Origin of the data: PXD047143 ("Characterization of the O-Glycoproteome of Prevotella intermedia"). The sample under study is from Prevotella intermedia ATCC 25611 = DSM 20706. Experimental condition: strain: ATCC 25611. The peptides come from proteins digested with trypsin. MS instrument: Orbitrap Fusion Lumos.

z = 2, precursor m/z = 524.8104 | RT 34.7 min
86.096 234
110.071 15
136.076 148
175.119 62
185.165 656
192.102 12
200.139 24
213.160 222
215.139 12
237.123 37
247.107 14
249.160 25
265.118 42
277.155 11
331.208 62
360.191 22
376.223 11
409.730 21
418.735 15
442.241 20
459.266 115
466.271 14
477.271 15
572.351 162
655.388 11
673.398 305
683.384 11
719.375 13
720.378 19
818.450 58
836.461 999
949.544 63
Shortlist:
#1 VIYTLQGVR - confident, 99%
Molecular formula: C48H81N13O13; Theoretical neutral mass: 1047.6077 Da; Share of listed intensity explained: 97%; Backbone bonds with an ion: 7 of 8; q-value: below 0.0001
Fragment assignments:
- imm. L/I, 86.096
- imm. Y, 136.076
- y1, 175.119
- a2, 185.165
- b2, 213.160
- internal TL, 215.139
- internal YT-CO, 237.123
- internal YT-H2O, 247.107
- internal IY-CO, 249.160
- internal YT, 265.118
- internal IY, 277.155
- y3, 331.208
- b3, 376.223
- y7-H2O++, 409.730
- y7++, 418.735
- y4-NH3, 442.241
- y4, 459.266
- y8-H2O++, 466.271
- b4, 477.271
- y5, 572.351
- y6-H2O, 655.388
- y6, 673.398
- y7-H2O, 818.450
- y7, 836.461
- y8, 949.544